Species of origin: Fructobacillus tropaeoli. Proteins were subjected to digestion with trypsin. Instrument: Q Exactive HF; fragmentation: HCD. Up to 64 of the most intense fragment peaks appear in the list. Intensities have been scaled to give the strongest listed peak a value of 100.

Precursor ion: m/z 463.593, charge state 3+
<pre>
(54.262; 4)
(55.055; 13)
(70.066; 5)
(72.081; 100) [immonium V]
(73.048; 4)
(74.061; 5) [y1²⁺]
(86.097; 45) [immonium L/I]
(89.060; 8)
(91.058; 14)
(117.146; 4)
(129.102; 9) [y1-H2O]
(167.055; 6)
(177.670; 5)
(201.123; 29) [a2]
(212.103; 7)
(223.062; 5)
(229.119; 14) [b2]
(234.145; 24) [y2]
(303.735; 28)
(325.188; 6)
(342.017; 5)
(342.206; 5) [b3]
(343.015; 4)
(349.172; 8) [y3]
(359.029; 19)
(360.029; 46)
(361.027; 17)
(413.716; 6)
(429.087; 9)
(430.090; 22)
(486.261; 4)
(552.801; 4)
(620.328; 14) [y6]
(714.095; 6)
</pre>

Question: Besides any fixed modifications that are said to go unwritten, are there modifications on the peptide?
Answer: No, none.

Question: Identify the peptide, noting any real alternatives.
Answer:
  DLLQTVVSAIDSK: secure, 99%